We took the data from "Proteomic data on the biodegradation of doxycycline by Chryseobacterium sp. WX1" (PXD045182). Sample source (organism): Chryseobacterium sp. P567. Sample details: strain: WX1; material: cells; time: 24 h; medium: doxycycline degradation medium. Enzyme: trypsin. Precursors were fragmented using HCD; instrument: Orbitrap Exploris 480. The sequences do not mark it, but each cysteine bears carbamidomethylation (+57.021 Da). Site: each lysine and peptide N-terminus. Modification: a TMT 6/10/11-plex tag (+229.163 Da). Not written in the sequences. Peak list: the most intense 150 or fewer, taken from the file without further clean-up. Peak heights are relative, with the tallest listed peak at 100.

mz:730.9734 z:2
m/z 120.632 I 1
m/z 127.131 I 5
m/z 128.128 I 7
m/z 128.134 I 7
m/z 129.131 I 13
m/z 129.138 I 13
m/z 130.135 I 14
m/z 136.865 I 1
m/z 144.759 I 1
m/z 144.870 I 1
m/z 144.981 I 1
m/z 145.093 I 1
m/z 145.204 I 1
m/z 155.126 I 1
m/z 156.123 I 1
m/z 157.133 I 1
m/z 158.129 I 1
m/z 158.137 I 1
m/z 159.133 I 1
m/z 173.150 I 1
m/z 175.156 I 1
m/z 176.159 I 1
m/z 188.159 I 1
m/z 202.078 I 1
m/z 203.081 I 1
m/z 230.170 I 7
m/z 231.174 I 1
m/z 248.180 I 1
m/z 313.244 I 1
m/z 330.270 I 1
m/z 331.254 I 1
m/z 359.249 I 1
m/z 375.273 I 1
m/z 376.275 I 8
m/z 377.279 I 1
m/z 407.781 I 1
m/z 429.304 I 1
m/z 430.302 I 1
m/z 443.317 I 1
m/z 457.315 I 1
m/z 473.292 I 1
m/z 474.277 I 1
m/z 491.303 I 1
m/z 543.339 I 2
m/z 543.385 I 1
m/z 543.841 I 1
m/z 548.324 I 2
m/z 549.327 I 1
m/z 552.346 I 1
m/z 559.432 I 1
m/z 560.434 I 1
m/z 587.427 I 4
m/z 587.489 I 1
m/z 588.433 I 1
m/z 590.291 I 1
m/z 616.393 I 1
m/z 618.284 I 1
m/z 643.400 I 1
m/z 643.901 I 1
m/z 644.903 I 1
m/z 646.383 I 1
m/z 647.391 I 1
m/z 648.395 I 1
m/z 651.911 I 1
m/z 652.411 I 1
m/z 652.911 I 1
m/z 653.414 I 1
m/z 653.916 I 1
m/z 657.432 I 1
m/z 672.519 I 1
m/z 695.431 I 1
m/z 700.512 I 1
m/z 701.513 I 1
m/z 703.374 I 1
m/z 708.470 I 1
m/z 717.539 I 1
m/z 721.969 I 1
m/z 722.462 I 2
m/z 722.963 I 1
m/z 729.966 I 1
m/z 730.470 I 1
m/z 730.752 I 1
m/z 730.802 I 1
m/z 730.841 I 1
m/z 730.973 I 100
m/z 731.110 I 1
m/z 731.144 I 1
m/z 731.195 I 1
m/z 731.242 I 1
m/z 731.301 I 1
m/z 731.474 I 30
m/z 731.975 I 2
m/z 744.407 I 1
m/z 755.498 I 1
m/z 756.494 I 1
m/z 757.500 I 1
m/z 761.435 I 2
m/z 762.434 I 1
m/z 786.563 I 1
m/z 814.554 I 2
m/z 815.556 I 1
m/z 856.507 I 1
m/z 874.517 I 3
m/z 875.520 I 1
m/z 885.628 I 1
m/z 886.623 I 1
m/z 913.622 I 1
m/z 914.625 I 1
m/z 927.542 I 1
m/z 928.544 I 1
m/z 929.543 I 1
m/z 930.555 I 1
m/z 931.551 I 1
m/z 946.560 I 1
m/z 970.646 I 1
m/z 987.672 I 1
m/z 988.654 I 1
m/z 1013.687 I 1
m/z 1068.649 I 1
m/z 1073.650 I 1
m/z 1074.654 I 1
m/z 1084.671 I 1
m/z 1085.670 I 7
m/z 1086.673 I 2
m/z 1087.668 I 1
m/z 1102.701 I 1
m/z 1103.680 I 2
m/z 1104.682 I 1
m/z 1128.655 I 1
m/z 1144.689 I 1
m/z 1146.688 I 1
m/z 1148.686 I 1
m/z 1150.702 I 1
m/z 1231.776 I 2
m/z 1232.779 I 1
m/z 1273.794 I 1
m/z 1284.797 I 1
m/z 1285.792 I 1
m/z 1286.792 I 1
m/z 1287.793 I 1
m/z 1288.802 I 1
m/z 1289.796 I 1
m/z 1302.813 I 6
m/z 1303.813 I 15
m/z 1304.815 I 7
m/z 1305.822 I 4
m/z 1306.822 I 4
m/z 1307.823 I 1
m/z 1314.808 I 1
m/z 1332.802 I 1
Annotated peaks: 127.131 (reporter ion) | 128.128 (reporter ion) | 128.134 (reporter ion) | 129.131 (reporter ion) | 129.138 (reporter ion) | 130.135 (reporter ion) | 230.170 (whole tag) | 231.174 (whole tag isotope) | 359.249 (y1-NH3) | 376.275 (y1) | 377.279 (y1 isotope) | 457.315 (b4++) | 473.292 (y2-H2O) | 474.277 (y2-NH3) | 491.303 (y2) | 543.339 (b6++) | 543.841 (b6++ isotope) | 548.324 (y3) | 549.327 (y3 isotope) | 559.432 (a1) | 560.434 (a1 isotope) | 587.427 (b1) | 588.433 (b1 isotope) | 647.391 (y4) | 648.395 (y4 isotope) | 672.519 (a2) | 700.512 (b2) | 701.513 (b2 isotope) | 721.969 (parent-H2O++) | 722.462 (parent-NH3++) | 722.963 (parent-NH3++ isotope) | 730.973 (parent++) | 744.407 (y5-NH3) | 761.435 (y5) | 762.434 (y5 isotope) | 786.563 (a3) | 814.554 (b3) | 815.556 (b3 isotope) | 856.507 (y6-H2O) | 874.517 (y6) | 875.520 (y6 isotope) | 885.628 (a4) | 913.622 (b4) | 914.625 (b4 isotope) | 970.646 (b5) | 1068.649 (b6-NH3) | 1085.670 (b6) | 1086.673 (b6 isotope) | 1087.668 (b6 2nd isotope)
Call: KLNVGDK (prob. 0.99)
Molecular formula: C57[13C]12H120N13[15N]3O17 | Calculated mass: 1459.9331 Da | Matched intensity: 68% | Bond coverage: 6 of 6 | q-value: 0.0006 | Order not shown by the fragments: none